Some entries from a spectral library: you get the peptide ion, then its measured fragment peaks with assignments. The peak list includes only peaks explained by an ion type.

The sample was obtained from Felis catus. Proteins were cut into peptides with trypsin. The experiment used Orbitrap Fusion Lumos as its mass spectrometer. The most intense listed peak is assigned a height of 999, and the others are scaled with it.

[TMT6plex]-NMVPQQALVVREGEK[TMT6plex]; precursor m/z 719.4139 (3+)
[230.169:838] "whole tag";[344.212:320] "b_1";[354.177:136] "int. PQQ";[376.274:237] "y_1"
[447.257:135] "a_2";[475.253:478] "b_2";[546.326:85] "a_3";[562.339:999] "y_3"
[574.321:794] "b_3";[713.735:144] "precursor-NH3^3";[791.958:764] "y_12^2";[797.949:953] "b_12^2"
[799.431:83] "b_5";[841.496:139] "y_13^2";[907.004:71] "y_14^2";[927.484:57] "b_6"
[929.527:69] "y_6-NH3";[998.528:97] "b_7";[999.539:119] "b_7 isotope";[1028.593:78] "y_7-NH3"
[1111.613:74] "b_8";[1582.917:124] "y_12"
Posterior probability: 0.98

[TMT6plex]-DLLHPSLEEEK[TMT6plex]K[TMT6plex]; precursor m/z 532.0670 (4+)
[110.071:358] "H immonium";[157.096:48] "int. PS-CO";[185.091:92] "int. PS";[230.169:143] "whole tag"
[345.196:97] "b_1";[354.714:140] "b_4^2";[367.270:54] "y_2^2";[376.274:295] "y_1"
[430.284:47] "a_2";[431.790:108] "y_3^2";[437.751:69] "b_6-H2O^2";[458.279:264] "b_2"
[473.280:365] "y_8^3";[496.311:230] "y_4^2";[527.563:123] "precursor-H2O^4";[543.369:72] "a_3"
[551.827:48] "y_5-H2O^2";[560.832:375] "y_5^2";[571.363:856] "b_3";[617.374:598] "y_6^2"
[651.885:89] "y_7-H2O^2";[660.890:911] "y_7^2";[680.426:165] "a_4";[700.411:95] "y_8-H2O^2"
[708.421:372] "b_4";[709.417:999] "y_8^2"
Posterior probability: 0.99

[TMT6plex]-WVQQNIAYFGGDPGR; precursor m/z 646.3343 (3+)
[101.070:48] "Q immonium";[120.080:177] "F immonium";[136.075:219] "Y immonium";[175.118:117] "y_1"
[228.133:26] "int. VQ";[230.169:161] "whole tag";[243.108:39] "int. QN";[312.165:111] "y_3-NH3"
[329.192:999] "y_3";[377.145:30] "int. FGGD";[388.253:26] "a_1";[416.248:136] "b_1"
[487.323:24] "a_2";[515.317:272] "b_2";[558.261:166] "y_6";[615.377:36] "a_3"
[643.375:360] "b_3";[705.330:175] "y_7";[743.436:28] "a_4";[771.433:222] "b_4"
[857.484:38] "a_5";[868.393:161] "y_8";[885.475:441] "b_5";[939.429:239] "y_9"
[970.570:22] "a_6";[998.561:66] "b_6";[1052.567:27] "b_7-NH3";[1069.597:125] "b_7"
Posterior probability: 0.99

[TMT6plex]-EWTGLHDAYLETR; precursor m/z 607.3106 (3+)
[110.071:999] "H immonium";[136.075:230] "Y immonium";[158.092:159] "y_1-NH3";[175.118:300] "y_1"
[230.170:713] "whole tag";[276.166:391] "y_2";[331.216:133] "a_1";[359.212:259] "b_1"
[502.742:336] "y_8^2";[534.769:507] "b_7^2";[570.286:148] "b_8^2";[646.341:175] "b_3"
[651.822:202] "b_9^2";[681.353:322] "y_5";[703.359:648] "b_4";[752.392:515] "y_6"
[788.448:387] "a_5";[816.445:668] "b_5";[867.418:900] "y_7"
Posterior probability: 0.99